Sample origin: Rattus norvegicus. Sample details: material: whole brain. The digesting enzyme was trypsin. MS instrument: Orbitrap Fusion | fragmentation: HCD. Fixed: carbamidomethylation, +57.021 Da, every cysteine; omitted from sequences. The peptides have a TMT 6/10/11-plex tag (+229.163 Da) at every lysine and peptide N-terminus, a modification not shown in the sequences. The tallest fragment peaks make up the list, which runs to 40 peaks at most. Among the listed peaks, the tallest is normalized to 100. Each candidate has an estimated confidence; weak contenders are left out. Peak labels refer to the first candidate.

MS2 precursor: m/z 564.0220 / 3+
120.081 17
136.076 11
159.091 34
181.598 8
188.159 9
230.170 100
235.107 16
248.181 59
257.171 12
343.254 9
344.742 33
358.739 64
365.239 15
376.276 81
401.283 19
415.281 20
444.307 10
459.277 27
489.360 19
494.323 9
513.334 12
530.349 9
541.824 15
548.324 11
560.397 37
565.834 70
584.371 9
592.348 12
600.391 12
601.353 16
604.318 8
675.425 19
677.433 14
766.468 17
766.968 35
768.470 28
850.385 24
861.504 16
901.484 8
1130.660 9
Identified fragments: 159.091: immonium W, 230.170: intact tag, 358.739: b2(2+), 376.276: y1, 415.281: b3(2+), 489.360: y2, 560.397: y3, 565.834: b5(2+), 592.348: b6-H2O(2+), 601.353: b6(2+), 675.425: y4, 861.504: y5, 1130.660: b5
Shortlist:
1) KEIWDALK (99%)
Molecular formula: C71[13C]12H135N14[15N]3O19
Theoretical neutral mass: 1689.0434 Da
Precursor mass error: +0.5 ppm
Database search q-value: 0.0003
Precursor neutral mass: 1689.044 Da
Order taken from the database: K1-E2